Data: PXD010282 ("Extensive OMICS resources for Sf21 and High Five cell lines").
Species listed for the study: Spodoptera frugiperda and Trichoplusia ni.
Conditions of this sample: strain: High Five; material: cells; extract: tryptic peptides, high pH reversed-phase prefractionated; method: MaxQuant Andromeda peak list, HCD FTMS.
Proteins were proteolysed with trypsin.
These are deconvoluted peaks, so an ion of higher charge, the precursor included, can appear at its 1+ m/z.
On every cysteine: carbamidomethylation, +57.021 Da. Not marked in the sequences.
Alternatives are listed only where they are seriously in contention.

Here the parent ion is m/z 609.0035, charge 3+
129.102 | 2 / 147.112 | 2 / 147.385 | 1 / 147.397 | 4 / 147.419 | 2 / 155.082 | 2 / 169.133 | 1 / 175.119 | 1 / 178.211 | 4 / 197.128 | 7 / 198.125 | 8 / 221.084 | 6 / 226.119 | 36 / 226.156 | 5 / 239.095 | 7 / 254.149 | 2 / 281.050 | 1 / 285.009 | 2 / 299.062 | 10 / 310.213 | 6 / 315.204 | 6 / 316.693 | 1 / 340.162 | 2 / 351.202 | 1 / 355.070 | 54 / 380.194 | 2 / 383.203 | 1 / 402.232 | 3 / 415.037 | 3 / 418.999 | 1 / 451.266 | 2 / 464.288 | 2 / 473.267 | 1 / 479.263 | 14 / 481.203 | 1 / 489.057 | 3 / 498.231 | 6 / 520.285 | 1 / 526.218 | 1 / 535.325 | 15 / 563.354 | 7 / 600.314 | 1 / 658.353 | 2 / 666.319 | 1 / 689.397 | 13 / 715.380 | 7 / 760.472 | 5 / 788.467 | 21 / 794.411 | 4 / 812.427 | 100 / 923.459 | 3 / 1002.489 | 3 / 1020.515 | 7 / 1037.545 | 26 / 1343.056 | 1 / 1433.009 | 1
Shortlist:
- PVLPQPGVPQPGGQASPAK, 0.99
Modified residues: none
Elemental formula: C82H133N23O24
Precursor error: -0.4 ppm
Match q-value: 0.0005
Measured neutral mass: 1823.989 Da
What each peak is:
129.102,y1-18
147.112,y1
155.082,internal PG
169.133,a2
197.128,b2
198.125,internal PQ-28
226.119,internal PQ
254.149,internal PGV
310.213,b3
315.204,y3
340.162,internal QPGG
351.202,internal PGVP
380.194,internal PQPG
402.232,y4
473.267,y5
479.263,internal PQPGV
498.231,internal PGGQAS
535.325,b5
658.353,y7
689.397,b7
715.380,y8
760.472,a8
788.467,b8
794.411,y9-18
812.427,y9
923.459,y10-17
1020.515,y11-17
1037.545,y11